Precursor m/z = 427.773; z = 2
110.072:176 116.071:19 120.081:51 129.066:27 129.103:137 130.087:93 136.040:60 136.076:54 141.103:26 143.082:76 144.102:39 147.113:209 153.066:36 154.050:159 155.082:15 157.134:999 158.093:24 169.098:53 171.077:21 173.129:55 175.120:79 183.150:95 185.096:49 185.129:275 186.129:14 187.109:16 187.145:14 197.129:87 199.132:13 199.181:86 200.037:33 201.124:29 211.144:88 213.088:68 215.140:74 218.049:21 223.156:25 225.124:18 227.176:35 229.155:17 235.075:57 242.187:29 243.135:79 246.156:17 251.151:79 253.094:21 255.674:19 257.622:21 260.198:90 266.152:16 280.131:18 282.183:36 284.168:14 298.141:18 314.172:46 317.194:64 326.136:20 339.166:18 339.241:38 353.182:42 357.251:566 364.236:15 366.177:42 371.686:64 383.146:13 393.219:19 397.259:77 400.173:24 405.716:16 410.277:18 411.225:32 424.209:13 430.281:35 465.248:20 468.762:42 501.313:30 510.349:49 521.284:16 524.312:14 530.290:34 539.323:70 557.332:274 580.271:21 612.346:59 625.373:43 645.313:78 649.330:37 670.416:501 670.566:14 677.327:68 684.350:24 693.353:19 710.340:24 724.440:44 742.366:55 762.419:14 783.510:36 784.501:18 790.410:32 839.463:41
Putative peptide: ALLEAPLK 0.99
Formula: C40H71N9O11 | Matched intensity: 59% | Cleavages seen: 5 of 7 | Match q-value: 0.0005 | Protein: Latent-transforming growth factor beta-binding protein 2 (LTBP2, Q14767) | Location: 447-454 | Neutral mass: 853.531 Da
Matched peaks: a2 at 157.134 | y3 at 357.251 | y6 at 670.416 | b2 at 185.129 | y5 at 557.332 | y1 at 147.113 | y1-H2O at 129.103 | int(PL-CO) at 183.150 | y1-NH3 at 130.087 | y2 at 260.198 | int(PL) at 211.144 | int(LL-CO) at 199.181 | int(LE) at 243.135 | int(LE-CO) at 215.140 | y5-H2O at 539.323 | int(AP) at 169.098 | int(LEA) at 314.172 | y3-H2O at 339.241 | int(APL) at 282.183 | int(LL) at 227.176 | int(LEAP) at 411.225 | y2-H2O at 242.187 | int(AP-CO) at 141.103 | int(EAP-H2O) at 280.131 | y4-H2O at 410.277 | int(LE-H2O) at 225.124 | int(EAP) at 298.141

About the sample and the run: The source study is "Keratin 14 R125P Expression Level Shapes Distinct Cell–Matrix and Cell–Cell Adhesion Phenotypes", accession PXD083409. Organism(s): Homo sapiens. Experimental condition: material: integrin adhesion complexes from keratinocytes; time: 72 h culture; extract: DTBP-crosslinked integrin adhesion complex isolation, in-gel trypsin digestion. Digestion: trypsin. Measured on Q Exactive HF.